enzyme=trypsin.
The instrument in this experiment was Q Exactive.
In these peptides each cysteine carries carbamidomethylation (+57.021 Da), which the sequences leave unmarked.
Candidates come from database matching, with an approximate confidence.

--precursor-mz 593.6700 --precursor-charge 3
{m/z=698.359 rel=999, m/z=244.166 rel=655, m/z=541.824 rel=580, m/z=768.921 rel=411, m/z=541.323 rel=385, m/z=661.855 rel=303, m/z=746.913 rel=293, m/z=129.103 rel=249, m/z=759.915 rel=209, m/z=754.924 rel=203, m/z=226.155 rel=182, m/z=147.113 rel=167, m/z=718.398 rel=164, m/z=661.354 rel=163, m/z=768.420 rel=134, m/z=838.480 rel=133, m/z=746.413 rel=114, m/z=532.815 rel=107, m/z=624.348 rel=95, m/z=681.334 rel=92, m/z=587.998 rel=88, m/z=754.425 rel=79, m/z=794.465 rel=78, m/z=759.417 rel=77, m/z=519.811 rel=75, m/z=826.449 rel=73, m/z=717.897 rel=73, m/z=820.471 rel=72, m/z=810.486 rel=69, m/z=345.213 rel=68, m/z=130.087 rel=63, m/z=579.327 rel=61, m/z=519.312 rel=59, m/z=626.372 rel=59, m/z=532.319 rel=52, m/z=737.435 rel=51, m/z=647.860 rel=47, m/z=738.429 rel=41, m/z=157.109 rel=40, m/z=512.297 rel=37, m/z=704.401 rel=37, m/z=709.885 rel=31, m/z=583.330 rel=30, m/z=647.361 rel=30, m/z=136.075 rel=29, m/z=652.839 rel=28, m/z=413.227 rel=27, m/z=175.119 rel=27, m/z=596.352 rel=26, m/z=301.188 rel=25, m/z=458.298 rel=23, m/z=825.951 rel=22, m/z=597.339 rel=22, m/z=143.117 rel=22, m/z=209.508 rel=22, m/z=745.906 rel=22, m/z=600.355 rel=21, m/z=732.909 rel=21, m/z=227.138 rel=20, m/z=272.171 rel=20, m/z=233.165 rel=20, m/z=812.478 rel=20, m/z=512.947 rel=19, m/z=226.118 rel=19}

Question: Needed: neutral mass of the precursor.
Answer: 1777.988 Da; that is (m/z − 1.00728) times 3.

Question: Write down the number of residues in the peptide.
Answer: It contains 15 residues.

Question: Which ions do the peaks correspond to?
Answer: 147.113 y1; 244.166 y2; 345.213 y3; 458.298 y4; 541.323 y9^2+; 413.227 b3; 512.297 b4; 583.330 b5; 698.359 b6; 661.354 b11^2+; 717.897 b12^2+; 768.420 b13^2+; 129.103 y1-18; 130.087 y1-17; 226.155 y2-18; 227.138 y2-17; 532.319 y9-18^2+; 532.815 y9-17^2+; 681.334 b6-17; 652.839 b11-17^2+; 759.417 b13-18^2+; 587.998 precursor-17^3+; 624.348 internal-PLRQE; 737.435 internal-PLRQEI

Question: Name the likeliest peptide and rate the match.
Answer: RQQVADPLRQEITPK
Chance of being right: 99%
Alternatives: none

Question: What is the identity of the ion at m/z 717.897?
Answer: The ion b12^2+ gives the peak at m/z 717.897; it corresponds to the first 12 residues (RQQVADPLRQEI), charge 2+.